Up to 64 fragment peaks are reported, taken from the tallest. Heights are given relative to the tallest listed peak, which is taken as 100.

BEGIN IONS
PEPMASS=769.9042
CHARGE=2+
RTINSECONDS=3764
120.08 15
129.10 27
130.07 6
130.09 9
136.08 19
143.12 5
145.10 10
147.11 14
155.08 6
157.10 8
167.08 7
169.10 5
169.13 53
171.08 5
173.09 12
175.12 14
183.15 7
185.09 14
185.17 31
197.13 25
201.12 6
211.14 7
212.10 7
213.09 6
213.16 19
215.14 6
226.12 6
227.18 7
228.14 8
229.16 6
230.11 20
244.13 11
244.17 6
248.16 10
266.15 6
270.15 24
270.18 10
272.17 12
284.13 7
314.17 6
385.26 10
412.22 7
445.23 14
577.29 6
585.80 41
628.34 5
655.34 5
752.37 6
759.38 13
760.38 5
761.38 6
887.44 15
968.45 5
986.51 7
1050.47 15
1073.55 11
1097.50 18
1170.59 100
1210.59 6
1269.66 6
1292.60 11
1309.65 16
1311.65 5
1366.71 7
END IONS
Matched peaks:
175.12 y1+ +R
272.17 y2+ +P
385.26 y3+ +I
759.38 y6+ +MQD
887.44 y7+ +Q
986.51 y8+ +V
1073.55 y9+ +S
1170.59 y10+ +P
585.80 y10++
1269.66 y11+ +V
1366.71 y12+ +P
173.09 b2+ +TA
270.15 b3+ +P
577.29 y10-NH3++
155.08 b2-H2O+
145.10 a2+
412.22 int(PSVQ)
Likeliest peptide: TAPVPSVQMQDIPR
Estimated confidence: almost certain, 99%
Mods: none
Monoisotopic mass: 1537.7923 Da
Error: +1.0 ppm
Bonds covered: 10 of 13
Neutral mass: 1537.794 Da
Order not fixed by the main ion series: T1-A2, M9-D11

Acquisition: Sample: Sporothrix sp. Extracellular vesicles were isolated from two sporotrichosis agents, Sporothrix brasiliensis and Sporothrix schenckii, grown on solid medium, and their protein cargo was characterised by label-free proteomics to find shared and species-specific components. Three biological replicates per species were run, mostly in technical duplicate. The digestion used trypsin. Acquisition: HCD on Orbitrap Exploris 480.